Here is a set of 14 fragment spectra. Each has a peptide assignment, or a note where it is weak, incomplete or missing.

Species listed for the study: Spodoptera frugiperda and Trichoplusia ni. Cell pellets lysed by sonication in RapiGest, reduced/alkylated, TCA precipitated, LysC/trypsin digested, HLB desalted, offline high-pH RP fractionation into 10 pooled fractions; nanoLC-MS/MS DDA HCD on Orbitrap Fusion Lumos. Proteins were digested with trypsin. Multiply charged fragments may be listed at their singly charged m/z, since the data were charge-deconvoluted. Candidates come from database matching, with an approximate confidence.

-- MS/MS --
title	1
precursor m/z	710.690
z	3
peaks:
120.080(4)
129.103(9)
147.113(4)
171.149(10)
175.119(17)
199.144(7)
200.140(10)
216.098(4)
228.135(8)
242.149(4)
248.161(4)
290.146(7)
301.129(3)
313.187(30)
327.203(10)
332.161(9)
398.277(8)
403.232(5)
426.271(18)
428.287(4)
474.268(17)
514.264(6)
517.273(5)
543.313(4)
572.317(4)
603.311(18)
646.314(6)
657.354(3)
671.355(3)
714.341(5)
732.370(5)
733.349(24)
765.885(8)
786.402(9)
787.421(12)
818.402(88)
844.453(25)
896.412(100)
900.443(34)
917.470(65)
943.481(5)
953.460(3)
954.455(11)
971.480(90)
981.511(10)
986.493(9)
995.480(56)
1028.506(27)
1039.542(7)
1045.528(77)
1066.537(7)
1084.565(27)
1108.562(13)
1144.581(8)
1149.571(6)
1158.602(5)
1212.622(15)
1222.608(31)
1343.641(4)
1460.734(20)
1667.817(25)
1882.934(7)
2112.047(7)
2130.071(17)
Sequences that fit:
- FTTLHALSDYHGPNSLQTK | 90%
Peak labels:
  147.113 y1+
  248.161 y2+
  787.421 y7+
  844.453 y8+
  981.511 y9+
  1144.581 y10+
  765.885 y14++
  1667.817 y15+
  671.355 b6+
  986.493 b9+
  1149.571 b10+
  1343.641 b12+
  1882.934 b17+
  129.103 y1-H2O+
  332.161 b3-H2O+
  2130.071 precursor+
  120.080 F immonium

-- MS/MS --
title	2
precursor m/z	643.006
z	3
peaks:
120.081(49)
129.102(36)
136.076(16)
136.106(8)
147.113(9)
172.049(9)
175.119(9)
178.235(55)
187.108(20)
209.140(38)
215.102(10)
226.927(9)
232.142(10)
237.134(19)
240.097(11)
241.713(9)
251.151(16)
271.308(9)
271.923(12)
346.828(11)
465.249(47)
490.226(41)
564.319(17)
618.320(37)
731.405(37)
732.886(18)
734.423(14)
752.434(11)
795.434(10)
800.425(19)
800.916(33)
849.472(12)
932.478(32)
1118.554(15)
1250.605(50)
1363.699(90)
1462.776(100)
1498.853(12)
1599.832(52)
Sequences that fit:
- DVIHVLGNFSNLKEEGR | 99%
Peak labels:
  175.119 y1+
  232.142 y2+
  490.226 y4+
  618.320 y5+
  731.405 y6+
  932.478 y8+
  1250.605 y11+
  1363.699 y12+
  1462.776 y13+
  1599.832 y14+
  800.425 y14++
  215.102 b2+
  465.249 b4+
  564.319 b5+
  734.423 b7+
  187.108 a2+
  209.140 HV-CO internal
  237.134 HV internal
  251.151 IH internal
  120.081 F immonium

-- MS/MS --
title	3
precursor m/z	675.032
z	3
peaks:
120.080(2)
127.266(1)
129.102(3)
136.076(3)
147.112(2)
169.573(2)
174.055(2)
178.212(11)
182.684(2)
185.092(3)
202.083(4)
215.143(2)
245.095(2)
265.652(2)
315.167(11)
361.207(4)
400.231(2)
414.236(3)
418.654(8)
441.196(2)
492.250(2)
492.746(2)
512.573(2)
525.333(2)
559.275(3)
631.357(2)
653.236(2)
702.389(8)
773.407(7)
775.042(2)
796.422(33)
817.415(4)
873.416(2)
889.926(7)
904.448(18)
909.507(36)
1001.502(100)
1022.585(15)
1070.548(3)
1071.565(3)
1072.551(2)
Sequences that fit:
- KLNPDLDIIPSDGSARPSK | 90%
Peak labels:
  147.112 y1+
  702.389 y7+
  817.415 y8+
  904.448 y9+
  1001.502 y10+
  796.422 b7+
  909.507 b8+
  1022.585 b9+
  129.102 y1-H2O+
  492.250 y10-H2O++
  492.746 y10-NH3++
  185.092 PS internal
  441.196 PDLD internal

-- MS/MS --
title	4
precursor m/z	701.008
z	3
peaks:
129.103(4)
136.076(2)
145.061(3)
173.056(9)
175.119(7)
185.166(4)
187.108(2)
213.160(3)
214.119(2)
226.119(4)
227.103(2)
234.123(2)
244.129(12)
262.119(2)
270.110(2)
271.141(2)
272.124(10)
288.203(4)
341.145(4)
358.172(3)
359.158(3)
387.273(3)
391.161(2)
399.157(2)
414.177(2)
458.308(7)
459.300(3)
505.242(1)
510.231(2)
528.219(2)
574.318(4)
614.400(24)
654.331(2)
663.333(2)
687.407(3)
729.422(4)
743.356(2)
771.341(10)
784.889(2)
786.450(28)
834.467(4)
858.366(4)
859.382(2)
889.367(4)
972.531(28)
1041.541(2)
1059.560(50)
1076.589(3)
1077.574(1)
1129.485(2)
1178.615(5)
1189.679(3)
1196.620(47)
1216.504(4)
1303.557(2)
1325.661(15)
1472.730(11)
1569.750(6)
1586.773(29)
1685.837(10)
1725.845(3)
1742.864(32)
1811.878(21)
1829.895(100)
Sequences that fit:
- DGVSGVNFEHSWGDGVAVLR | 99%
Peak labels:
  175.119 y1+
  288.203 y2+
  387.273 y3+
  458.308 y4+
  614.400 y6+
  729.422 y7+
  786.450 y8+
  972.531 y9+
  1059.560 y10+
  1196.620 y11+
  1325.661 y12+
  663.333 y12++
  1472.730 y13+
  1586.773 y14+
  1685.837 y15+
  1742.864 y16+
  1829.895 y17+
  173.056 b2+
  272.124 b3+
  359.158 b4+
  1129.485 b11+
  1041.541 y10-H2O+
  1178.615 y11-H2O+
  654.331 y12-H2O++
  1569.750 y14-NH3+
  784.889 y14-H2O++
  1725.845 y16-NH3+
  1811.878 y17-H2O+
  341.145 b4-H2O+
  145.061 a2+
  244.129 a3+
  185.166 VL-CO internal
  187.108 VS internal
  213.160 VL internal
  214.119 VN internal
  234.123 NF-CO internal
  262.119 NF internal
  271.141 GVN internal
  358.172 SGVN internal
  391.161 NFE internal
  414.177 FEH internal
  528.219 NFEH internal

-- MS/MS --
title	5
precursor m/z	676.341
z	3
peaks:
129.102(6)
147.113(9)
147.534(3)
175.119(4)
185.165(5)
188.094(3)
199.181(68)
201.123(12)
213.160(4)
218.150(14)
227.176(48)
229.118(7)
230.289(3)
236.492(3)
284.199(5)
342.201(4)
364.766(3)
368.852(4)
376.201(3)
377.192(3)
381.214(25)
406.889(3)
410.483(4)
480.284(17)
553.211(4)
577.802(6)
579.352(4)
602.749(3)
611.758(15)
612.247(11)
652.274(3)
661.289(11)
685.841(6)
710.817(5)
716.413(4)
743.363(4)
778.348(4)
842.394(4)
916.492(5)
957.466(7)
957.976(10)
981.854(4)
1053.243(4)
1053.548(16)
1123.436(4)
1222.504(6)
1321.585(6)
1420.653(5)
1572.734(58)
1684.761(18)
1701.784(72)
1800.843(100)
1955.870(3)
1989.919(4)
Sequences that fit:
- ILVESDTDTHEAHVVYAK | 99%
Peak labels:
  147.113 y1+
  218.150 y2+
  381.214 y3+
  480.284 y4+
  579.352 y5+
  716.413 y6+
  916.492 y8+
  1053.548 y9+
  577.802 y10++
  685.841 y12++
  1572.734 y14+
  1701.784 y15+
  1800.843 y16+
  957.466 y17++
  227.176 b2+
  129.102 y1-H2O+
  201.123 y2-NH3+
  1684.761 y15-NH3+
  842.394 y15-H2O++
  199.181 a2+
  185.165 LV-CO internal
  213.160 LV internal
  229.118 VE internal
  342.201 LVE internal
  957.976 y17++ M+1

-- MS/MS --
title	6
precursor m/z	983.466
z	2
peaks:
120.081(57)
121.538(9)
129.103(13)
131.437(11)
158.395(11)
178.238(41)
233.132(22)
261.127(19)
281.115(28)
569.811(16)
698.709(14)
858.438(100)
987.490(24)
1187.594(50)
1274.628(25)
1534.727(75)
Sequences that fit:
- M(+15.99)LGNPYSSLEPGMGPLMR | 90%
Peak labels:
  858.438 y8+
  987.490 y9+
  1187.594 y11+
  1274.628 y12+
  1534.727 y14+
  261.127 b2+
  233.132 a2+

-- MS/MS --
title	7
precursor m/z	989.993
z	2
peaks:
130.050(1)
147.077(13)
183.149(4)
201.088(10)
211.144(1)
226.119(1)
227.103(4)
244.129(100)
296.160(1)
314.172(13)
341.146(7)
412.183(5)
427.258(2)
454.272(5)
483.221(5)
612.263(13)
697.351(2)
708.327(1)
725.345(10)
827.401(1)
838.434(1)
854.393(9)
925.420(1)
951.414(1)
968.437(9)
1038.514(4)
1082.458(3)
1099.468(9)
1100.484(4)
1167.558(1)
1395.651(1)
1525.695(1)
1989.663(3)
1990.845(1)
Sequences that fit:
- EALIPDQAAELENMPLPQ | 90%
Peak labels:
  147.077 y1+
  244.129 y2+
  454.272 y4+
  201.088 b2+
  314.172 b3+
  427.258 b4+
  838.434 b8+
  1038.514 b10+
  130.050 y1-NH3+
  226.119 y2-H2O+
  227.103 y2-NH3+
  296.160 b3-H2O+
  183.149 IP-CO internal
  211.144 IP internal
  341.146 PDQ internal
  412.183 PDQA internal
  483.221 PDQAA internal
  612.263 PDQAAE internal

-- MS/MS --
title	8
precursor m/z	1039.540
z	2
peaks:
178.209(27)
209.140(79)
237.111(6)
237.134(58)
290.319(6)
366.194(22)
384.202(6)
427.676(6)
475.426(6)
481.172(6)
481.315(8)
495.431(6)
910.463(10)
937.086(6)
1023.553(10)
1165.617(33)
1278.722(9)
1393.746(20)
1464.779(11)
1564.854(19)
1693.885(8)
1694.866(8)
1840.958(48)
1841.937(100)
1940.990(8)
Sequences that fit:
- HVFETANLAAITSTGEFLR at M+1 | 90%
Peak labels:
  910.463 y8+
  1023.553 y9+
  1165.617 y11+
  1278.722 y12+
  1564.854 y15+
  1693.885 y16+
  1840.958 y17+
  237.134 b2+
  384.202 b3+
  366.194 b3-H2O+
  209.140 a2+

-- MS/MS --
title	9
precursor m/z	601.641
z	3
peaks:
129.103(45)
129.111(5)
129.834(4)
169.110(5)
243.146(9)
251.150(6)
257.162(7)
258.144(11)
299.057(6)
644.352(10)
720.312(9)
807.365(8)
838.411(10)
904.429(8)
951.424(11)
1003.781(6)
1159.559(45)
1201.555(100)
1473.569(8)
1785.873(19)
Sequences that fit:
- KC(+57.02)INKPGTALDNSEQK | 60%
Peak labels:
  720.312 y6+
  904.429 y8+
  1159.559 y11+
  644.352 b5+
  129.103 y1-H2O+
  257.162 y2-H2O+
  258.144 y2-NH3+

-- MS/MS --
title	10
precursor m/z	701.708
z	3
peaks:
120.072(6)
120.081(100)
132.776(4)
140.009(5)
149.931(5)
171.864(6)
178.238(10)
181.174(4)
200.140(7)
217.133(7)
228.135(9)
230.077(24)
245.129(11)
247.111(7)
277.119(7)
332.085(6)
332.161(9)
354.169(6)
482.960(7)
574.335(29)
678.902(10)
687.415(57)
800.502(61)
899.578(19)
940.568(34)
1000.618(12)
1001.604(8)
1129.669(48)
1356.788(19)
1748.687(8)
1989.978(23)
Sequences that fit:
- GAFEDNINLETVILANNKK | 90%
Peak labels:
  574.335 y5+
  687.415 y6+
  800.502 y7+
  899.578 y8+
  1000.618 y9+
  1129.669 y10+
  1356.788 y12+
  678.902 y12++
  200.140 NI-CO internal
  228.135 NI internal
  230.077 DN internal
  277.119 FE internal
  120.081 F immonium

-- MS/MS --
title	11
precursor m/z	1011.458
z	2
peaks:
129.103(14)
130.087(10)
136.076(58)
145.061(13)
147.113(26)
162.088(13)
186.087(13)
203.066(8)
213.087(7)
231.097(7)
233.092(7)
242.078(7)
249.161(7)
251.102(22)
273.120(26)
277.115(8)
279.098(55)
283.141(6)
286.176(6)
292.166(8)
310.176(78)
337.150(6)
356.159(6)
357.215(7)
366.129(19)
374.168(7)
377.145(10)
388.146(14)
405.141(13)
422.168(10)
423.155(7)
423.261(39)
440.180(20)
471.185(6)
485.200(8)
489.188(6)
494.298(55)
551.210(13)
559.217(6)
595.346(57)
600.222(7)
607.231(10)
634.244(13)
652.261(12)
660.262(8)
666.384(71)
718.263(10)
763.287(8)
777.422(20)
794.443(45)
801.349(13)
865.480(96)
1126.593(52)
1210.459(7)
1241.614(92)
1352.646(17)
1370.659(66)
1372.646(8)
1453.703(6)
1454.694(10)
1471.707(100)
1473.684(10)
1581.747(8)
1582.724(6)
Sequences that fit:
- YDSGQTEDNFAQATALYK | 99%
Peak labels:
  147.113 y1+
  310.176 y2+
  423.261 y3+
  494.298 y4+
  595.346 y5+
  666.384 y6+
  794.443 y7+
  865.480 y8+
  1126.593 y10+
  1241.614 y11+
  1370.659 y12+
  1471.707 y13+
  279.098 b2+
  366.129 b3+
  423.155 b4+
  551.210 b5+
  652.261 b6+
  129.103 y1-H2O+
  130.087 y1-NH3+
  292.166 y2-H2O+
  777.422 y7-NH3+
  1352.646 y12-H2O+
  1453.703 y13-H2O+
  1454.694 y13-NH3+
  1581.747 y14-H2O+
  405.141 b4-H2O+
  634.244 b6-H2O+
  763.287 b7-H2O+
  1210.459 b11-H2O+
  251.102 a2+
  145.061 SG internal
  186.087 GQ internal
  203.066 DS internal
  213.087 TE-H2O internal
  231.097 TE internal
  273.120 SGQ internal
  286.176 TAL internal
  357.215 ATAL internal
  374.168 SGQT internal
  377.145 DNF internal
  388.146 DSGQ internal
  136.076 Y immonium

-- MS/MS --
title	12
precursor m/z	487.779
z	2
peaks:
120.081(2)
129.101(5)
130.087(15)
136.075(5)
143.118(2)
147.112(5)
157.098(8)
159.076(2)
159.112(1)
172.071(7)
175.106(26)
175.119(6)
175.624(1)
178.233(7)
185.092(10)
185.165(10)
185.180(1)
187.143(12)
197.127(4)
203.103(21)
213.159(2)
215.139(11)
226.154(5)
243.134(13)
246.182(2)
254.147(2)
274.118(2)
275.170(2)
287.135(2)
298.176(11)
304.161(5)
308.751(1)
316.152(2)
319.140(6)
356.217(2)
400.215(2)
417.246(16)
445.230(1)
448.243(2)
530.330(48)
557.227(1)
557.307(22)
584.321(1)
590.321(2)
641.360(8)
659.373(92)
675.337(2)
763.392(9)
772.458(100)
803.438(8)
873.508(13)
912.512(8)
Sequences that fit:
- TTIEILER | 99%
Peak labels:
  175.119 y1+
  304.161 y2+
  417.246 y3+
  530.330 y4+
  659.373 y5+
  772.458 y6+
  873.508 y7+
  203.103 b2+
  445.230 b4+
  287.135 y2-NH3+
  400.215 y3-NH3+
  641.360 y5-H2O+
  185.092 b2-H2O+
  298.176 b3-H2O+
  175.106 a2+
  187.143 TI-CO internal
  197.127 TI-H2O internal
  215.139 TI internal
  243.134 IE internal
  356.217 IEI internal

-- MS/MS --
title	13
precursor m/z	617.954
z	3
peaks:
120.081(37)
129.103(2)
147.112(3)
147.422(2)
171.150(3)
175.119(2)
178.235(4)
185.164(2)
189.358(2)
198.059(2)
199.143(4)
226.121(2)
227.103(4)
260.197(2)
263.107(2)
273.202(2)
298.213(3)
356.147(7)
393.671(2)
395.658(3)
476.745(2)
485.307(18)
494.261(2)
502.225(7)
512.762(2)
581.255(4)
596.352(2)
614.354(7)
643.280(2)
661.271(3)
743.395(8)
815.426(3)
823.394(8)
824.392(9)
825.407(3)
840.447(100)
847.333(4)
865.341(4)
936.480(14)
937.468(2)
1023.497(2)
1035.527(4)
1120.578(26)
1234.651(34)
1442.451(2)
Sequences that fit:
- M(+15.99)MGELTEGFPEEPQIK | 45%
- MM(+15.99)GELTEGFPEEPQIK | 40%
Same sequence; the site is what is uncertain.
Peak labels (first sequence):
  147.112 y1+
  260.197 y2+
  485.307 y4+
  614.354 y5+
  743.395 y6+
  840.447 y7+
  494.261 y8++
  865.341 b8+
  129.103 y1-H2O+
  661.271 b6-H2O+
  847.333 b8-H2O+
  226.121 PQ internal
  227.103 PE internal
  356.147 PEE internal
  581.255 PEEPQ internal
  120.081 F immonium

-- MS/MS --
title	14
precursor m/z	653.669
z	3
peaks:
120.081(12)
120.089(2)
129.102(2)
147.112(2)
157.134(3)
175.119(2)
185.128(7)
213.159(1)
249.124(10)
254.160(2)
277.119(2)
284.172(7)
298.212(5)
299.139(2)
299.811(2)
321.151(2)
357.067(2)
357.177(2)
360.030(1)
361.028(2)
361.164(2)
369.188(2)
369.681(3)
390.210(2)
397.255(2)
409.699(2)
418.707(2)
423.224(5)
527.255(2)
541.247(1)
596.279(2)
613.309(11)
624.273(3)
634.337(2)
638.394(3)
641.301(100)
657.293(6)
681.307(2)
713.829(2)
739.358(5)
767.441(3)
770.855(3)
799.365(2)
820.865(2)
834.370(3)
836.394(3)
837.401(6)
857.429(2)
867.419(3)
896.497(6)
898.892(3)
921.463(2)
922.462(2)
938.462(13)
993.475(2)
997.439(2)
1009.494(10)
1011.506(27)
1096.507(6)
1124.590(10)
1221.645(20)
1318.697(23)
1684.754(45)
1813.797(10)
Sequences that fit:
- RPDTGNPPLDEELQIHK | 99%
Peak labels:
  147.112 y1+
  284.172 y2+
  397.255 y3+
  638.394 y5+
  767.441 y6+
  1011.506 y8+
  1124.590 y9+
  1221.645 y10+
  1318.697 y11+
  254.160 b2+
  369.188 b3+
  527.255 b5+
  641.301 b6+
  321.151 b6++
  369.681 b7++
  129.102 y1-H2O+
  624.273 b6-NH3+
  361.164 b7-NH3++
  409.699 b8-NH3++
  423.224 PPLD internal
  681.307 PPLDEE internal